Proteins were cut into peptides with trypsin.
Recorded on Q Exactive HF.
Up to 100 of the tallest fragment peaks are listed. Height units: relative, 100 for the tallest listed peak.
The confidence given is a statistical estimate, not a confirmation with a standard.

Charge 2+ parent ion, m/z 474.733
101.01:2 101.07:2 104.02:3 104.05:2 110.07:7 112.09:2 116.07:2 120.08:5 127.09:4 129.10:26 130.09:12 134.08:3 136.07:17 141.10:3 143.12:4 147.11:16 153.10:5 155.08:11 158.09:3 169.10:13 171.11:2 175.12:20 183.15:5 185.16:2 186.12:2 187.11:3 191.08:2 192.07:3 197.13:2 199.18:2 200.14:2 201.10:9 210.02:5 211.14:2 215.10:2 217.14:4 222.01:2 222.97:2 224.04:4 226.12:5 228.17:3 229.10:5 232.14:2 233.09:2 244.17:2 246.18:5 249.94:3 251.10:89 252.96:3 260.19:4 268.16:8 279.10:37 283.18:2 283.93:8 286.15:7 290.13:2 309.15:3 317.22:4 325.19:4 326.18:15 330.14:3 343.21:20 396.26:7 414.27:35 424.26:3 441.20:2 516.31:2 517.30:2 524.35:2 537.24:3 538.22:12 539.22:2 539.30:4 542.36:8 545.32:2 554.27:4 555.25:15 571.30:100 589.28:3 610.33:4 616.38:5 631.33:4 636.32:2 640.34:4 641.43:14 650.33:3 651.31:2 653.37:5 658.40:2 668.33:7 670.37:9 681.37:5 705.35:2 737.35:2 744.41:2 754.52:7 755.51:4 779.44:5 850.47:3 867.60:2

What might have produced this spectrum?
- DYVPMPAR (85%)

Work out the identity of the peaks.
571.30 = y5, 251.10 = a2, 279.10 = b2, 175.12 = y1, 343.21 = y3, 136.07 = immonium Y, 326.18 = y3-NH3, 169.10 = int. PA, 201.10 = int. PM-CO, 670.37 = y6, 286.15 = y5²⁺, 229.10 = int. PM, 158.09 = y1-NH3, 141.10 = int. PA-CO, 104.05 = immonium M, 197.13 = int. VP, 112.09 = immonium R-NH3

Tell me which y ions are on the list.
y1, y3, y5 and y6.

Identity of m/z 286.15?
For m/z 286.15, the assignment is y5²⁺: the last 5 residues (PMPAR), charge 2+.

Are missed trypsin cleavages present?
Missed sites: 0.